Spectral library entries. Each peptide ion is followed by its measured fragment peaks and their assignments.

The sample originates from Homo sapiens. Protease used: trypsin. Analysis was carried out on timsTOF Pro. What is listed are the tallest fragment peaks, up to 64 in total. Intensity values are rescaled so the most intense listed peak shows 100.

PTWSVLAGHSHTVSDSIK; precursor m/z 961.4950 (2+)
- 274.12 : 18.2
- 347.24 : 27.0 [y3]
- 357.19 : 39.4 [a3]
- 385.18 : 34.7 [b3]
- 445.81 : 20.5
- 448.27 : 17.2
- 454.21 : 23.6 [b4-H2O]
- 462.26 : 17.4 [y4]
- 472.22 : 44.1 [b4]
- 486.27 : 16.9 [internal WSVL]
- 535.27 : 48.8
- 539.30 : 23.2
- 549.26 : 17.1
- 549.28 : 30.9 [y5]
- 553.28 : 46.8 [b5-H2O]
- 571.29 : 24.9 [b5]
- 573.29 : 16.3
- 582.32 : 27.6
- 619.81 : 17.4 [y12(2+)]
- 627.28 : 21.6
- 648.36 : 32.9 [y6]
- 656.38 : 16.5 [a6]
- 666.37 : 28.9 [b6-H2O]
- 684.37 : 39.4 [b6]
- 687.36 : 37.4 [b13(2+)]
- 719.40 : 18.5
- 731.43 : 17.4
- 737.40 : 30.1 [b7-H2O]
- 738.40 : 55.9
- 749.42 : 17.8 [y7]
- 750.41 : 22.7
- 790.38 : 18.0
- 794.41 : 22.1 [b8-H2O]
- 812.43 : 30.5 [b8]
- 822.89 : 61.5 [b16-H2O(2+)]
- 824.40 : 29.2
- 831.90 : 23.6 [b16(2+)]
- 832.40 : 24.3
- 862.44 : 78.0 [y16(2+)]
- 863.42 : 30.0
- 874.45 : 18.7
- 880.45 : 25.0
- 886.46 : 18.9 [y8]
- 888.94 : 19.4
- 908.94 : 25.8
- 913.45 : 23.1
- 943.99 : 22.9
- 950.50 : 17.2
- 952.49 : 40.3 [parent-H2O(2+)]
- 973.47 : 18.9
- 973.49 : 21.6 [y9]
- 974.51 : 23.6
- 1003.47 : 18.7
- 1021.48 : 22.9
- 1110.55 : 37.4 [y10]
- 1114.63 : 23.2
- 1167.57 : 100.0 [y11]
- 1173.59 : 21.6 [b11]
- 1174.57 : 16.7
- 1175.57 : 39.0
- 1238.62 : 95.1 [y12]
- 1351.70 : 19.2 [y13]
- 1352.70 : 70.4
- 1357.66 : 17.4
Certainty: almost certain, 99%